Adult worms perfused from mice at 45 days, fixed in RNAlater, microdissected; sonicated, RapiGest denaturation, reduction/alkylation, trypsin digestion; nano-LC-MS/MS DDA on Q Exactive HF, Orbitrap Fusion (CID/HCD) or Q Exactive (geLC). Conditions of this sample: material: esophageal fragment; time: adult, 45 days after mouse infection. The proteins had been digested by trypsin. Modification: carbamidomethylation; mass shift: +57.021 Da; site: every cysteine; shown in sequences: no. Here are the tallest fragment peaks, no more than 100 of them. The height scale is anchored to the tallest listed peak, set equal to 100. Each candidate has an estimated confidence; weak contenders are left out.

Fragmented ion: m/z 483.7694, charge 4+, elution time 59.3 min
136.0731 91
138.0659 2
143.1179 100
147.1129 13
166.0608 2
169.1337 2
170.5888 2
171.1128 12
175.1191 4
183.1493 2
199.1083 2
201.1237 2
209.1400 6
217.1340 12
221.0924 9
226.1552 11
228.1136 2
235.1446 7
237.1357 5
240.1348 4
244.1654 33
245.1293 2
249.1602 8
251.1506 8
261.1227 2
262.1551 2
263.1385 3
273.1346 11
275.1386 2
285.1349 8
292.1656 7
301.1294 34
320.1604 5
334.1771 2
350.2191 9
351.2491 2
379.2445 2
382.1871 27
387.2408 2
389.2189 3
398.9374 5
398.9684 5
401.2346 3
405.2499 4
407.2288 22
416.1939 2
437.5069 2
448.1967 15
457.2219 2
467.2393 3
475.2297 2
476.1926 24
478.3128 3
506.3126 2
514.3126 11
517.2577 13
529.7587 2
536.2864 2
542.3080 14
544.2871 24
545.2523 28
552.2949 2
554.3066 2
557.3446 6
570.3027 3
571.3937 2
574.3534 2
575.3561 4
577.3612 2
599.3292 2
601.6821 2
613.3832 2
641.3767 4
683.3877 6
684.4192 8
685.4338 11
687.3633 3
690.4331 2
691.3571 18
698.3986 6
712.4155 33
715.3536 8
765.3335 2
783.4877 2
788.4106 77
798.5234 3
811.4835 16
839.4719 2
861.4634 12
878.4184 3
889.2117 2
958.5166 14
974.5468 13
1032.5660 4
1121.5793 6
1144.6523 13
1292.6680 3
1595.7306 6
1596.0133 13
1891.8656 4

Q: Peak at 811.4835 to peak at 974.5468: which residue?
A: The separation is 163.0633, consistent with tyrosine (Y) at residue mass 163.0633.

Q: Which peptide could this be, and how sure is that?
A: GLYKLHVYGLPFHYPK, 99%

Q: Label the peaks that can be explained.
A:
  147.11 y1+
  244.17 y2+
  407.23 y3+
  544.29 y4+
  691.36 y5+
  788.41 y6+
  958.52 y8+
  1121.58 y9+
  171.11 b2+
  334.18 b3+
  575.36 b5+
  712.42 b6+
  811.48 b7+
  974.55 b8+
  1144.65 b10+
  226.16 y2-H2O+
  389.22 y3-H2O+
  557.34 b5-H2O+
  143.12 a2+
  684.42 a6+
  783.49 a7+
  209.14 int(HV-CO)
  217.13 int(PF-CO)
  221.09 int(YG)
  235.14 int(VY-CO)
  237.14 int(HV)
  245.13 int(PF)
  251.15 int(LH)
  261.12 int(YP)
  263.14 int(VY)
  273.13 int(HY-CO)
  285.13 int(FH)
  292.17 int(YK)
  301.13 int(HY)
  320.16 int(VYG)
  350.22 int(LHV)
  379.24 int(KLH)
  382.19 int(PFH)
  405.25 int(LYK)
  448.20 int(FHY)
  457.22 int(HVYG)
  478.31 int(KLHV)
  542.31 int(YKLH)
  545.25 int(PFHY)

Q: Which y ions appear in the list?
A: y1, y2, y3, y4, y5, y6, y8 and y9.

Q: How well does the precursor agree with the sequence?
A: The m/z should be 483.7687 in theory, so the error is +1.4 ppm.